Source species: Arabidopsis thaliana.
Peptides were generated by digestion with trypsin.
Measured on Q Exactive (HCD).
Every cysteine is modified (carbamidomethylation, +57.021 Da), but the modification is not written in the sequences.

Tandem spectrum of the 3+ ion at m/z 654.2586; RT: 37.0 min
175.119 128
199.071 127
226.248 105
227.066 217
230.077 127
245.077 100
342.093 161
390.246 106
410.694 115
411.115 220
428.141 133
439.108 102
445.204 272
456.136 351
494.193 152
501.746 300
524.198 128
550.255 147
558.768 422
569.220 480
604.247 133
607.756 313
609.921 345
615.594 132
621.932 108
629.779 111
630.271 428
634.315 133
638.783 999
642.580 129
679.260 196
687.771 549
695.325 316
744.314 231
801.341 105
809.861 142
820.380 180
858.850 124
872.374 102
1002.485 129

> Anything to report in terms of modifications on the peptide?
Yes. The peptide carries the following: phosphorylation on S9.

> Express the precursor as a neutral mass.
The value is 1959.754 Da, the product of (m/z − 1.00728) and 3.

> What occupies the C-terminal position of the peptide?
R (arginine).

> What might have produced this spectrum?
EDDNLCNLS(ph)GEEDSKR
Probability: 0.99

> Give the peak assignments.
638.783: y11-98(2+), 687.771: y11(2+), 569.220: b5-18, 558.768: y10-98(2+), 456.136: b4-18, 695.325: y12-98(2+), 607.756: y10(2+), 501.746: y9-98(2+), 445.204: y8-98(2+), 744.314: y12(2+), 227.066: b2-18, 679.260: y11-17(2+), 820.380: y7, 342.093: b3-18, 494.193: y8(2+), 809.861: y14-98(2+), 634.315: y5, 1002.485: y9-98, 175.119: y1, 230.077: internal DN, 858.850: y14(2+), 410.694: y7(2+), 390.246: y3, 801.341: y13(2+), 245.077: b2